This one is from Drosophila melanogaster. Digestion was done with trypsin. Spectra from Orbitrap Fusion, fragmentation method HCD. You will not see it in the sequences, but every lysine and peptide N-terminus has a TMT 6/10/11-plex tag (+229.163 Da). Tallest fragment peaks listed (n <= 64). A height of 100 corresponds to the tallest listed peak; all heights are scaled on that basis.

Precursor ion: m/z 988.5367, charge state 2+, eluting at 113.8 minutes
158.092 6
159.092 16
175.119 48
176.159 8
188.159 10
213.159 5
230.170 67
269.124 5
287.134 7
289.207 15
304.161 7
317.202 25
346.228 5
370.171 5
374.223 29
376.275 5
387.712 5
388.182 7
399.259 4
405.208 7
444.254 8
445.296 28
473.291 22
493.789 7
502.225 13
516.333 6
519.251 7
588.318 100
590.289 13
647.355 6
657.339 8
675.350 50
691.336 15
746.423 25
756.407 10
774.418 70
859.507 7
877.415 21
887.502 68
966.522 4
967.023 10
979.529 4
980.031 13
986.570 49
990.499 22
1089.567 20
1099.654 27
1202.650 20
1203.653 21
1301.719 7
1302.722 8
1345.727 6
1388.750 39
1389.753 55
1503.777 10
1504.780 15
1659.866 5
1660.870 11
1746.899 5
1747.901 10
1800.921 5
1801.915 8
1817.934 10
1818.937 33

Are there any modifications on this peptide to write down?
No modifications to list.

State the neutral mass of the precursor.
1975.059 Da, from (m/z − 1.00728) × 2.

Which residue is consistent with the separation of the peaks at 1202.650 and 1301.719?
The spacing of 99.069 matches valine (V), whose residue mass is 99.068.

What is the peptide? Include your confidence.
SGVDSVIVLWTANTER - almost certain, 99%

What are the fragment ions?
| m/z | ion |
|---|---|
| 158.092 | y1-NH3 |
| 159.092 | imm W |
| 175.119 | y1 |
| 213.159 | internal-VI |
| 230.170 | cleaved tag |
| 287.134 | y2-NH3 |
| 289.207 | a1 |
| 304.161 | y2 |
| 317.202 | b1 |
| 346.228 | a2 |
| 374.223 | b2 |
| 388.182 | y3-NH3 |
| 399.259 | internal-SVIV |
| 405.208 | y3 |
| 445.296 | a3 |
| 473.291 | b3 |
| 502.225 | y4-NH3 |
| 519.251 | y4 |
| 588.318 | b4 |
| 590.289 | y5 |
| 647.355 | a5 |
| 657.339 | b5-H2O |
| 675.350 | b5 |
| 691.336 | y6 |
| 746.423 | a6 |
| 756.407 | b6-H2O |
| 774.418 | b6 |
| 859.507 | a7 |
| 877.415 | y7 |
| 887.502 | b7 |
| 979.529 | prec-H2O(2+) |
| 986.570 | b8 |
| 990.499 | y8 |
| 1089.567 | y9 |
| 1099.654 | b9 |
| 1202.650 | y10 |
| 1203.653 | y10 13C |
| 1301.719 | y11 |
| 1302.722 | y11 13C |
| 1388.750 | y12 |
| 1389.753 | y12 13C |
| 1503.777 | y13 |
| 1504.780 | y13 13C |
| 1659.866 | y15 |

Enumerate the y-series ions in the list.
y1, y2, y3, y4, y5, y6, y7, y8, y9, y10, y11, y12, y13 and y15.

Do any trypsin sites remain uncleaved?
No site was missed.

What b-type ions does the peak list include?
b1, b2, b3, b4, b5, b6, b7, b8 and b9.